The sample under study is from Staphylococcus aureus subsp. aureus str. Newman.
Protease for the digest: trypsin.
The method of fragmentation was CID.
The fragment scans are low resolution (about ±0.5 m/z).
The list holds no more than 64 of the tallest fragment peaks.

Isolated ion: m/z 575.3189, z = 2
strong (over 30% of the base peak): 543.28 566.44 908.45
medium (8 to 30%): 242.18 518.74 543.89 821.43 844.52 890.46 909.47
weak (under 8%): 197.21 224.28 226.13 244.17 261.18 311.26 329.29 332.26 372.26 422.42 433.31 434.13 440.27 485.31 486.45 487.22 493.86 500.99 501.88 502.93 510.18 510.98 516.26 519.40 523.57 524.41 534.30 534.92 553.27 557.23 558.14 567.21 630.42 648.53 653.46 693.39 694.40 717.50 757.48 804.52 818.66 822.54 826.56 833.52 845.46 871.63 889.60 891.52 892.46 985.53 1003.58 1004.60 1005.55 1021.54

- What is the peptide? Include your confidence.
  IKSQLM(+15.99)TANK
Conf.: 99%

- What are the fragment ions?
  b2 242.18, y2-NH3 244.17, y2 261.18, b3-H2O 311.26, b3 329.29, y3 332.26, y4 433.31, y4 isotope 434.13, y9++ 518.74, prec-H2O++ 566.44, y6 693.39, y6 isotope 694.40, b6 717.50, y7-NH3 804.52, y7 821.43, y7 isotope 822.54, b8 889.60, y8-H2O 890.46, y8 908.45, y8 isotope 909.47, b9 1003.58

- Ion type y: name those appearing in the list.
  y2, y3, y4, y6, y7, y8 and y9.

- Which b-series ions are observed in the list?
  b2, b3, b6, b8 and b9.

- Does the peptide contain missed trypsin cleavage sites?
  No cut occurred after K2, so the count is 1.